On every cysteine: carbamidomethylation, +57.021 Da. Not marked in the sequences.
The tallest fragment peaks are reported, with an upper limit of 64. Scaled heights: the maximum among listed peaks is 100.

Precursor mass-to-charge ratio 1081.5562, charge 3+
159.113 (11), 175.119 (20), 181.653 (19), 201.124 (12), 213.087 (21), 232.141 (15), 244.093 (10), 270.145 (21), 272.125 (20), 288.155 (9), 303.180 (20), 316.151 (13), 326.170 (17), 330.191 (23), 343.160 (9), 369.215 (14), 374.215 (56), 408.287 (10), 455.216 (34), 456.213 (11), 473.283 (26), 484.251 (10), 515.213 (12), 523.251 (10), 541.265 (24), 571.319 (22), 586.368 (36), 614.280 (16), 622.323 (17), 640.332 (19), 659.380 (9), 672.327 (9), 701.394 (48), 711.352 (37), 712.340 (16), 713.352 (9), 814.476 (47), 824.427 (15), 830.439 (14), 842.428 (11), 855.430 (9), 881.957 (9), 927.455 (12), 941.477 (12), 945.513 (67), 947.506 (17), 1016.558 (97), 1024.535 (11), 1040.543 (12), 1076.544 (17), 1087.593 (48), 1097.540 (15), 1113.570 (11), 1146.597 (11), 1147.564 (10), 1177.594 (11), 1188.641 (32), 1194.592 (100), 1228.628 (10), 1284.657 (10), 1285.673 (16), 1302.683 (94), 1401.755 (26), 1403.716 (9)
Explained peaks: a2 159.11 | y1 175.12 | int VT 201.12 | y2 232.14 | int DQ 244.09 | b3-H2O 270.15 | int VDG 272.13 | b3 288.16 | y3 303.18 | int TVD 316.15 | int VDQ 343.16 | b4-H2O 369.22 | y4 374.22 | y5 473.28 | b6-H2O 541.27 | y6 586.37 | b7-H2O 640.33 | y7 701.39 | y8 814.48 | y9 945.51 | y10 1016.56 | y11 1087.59 | b12-H2O 1097.54 | y12 1188.64 | y13 1302.68 | y14 1401.76
Plausible peptides:
1. SVTVDGVATDIGLVGDVDQVNTAAMLDLVAAGR, secure
PTMs: none
Formula: C137H232N38O50S
Monoisotopic mass: 3241.6500 Da
Precursor error: -1.0 ppm
Cleavages seen: 15 of 32
Taxon: Mycobacterium tuberculosis
Residues the ladder does not order: S1-T3, V4-Q19

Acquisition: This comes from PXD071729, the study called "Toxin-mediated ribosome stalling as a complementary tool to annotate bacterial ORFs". Sample from Mycobacterium tuberculosis H37Rv. Proteolysis: trypsin. Spectra from Orbitrap Eclipse.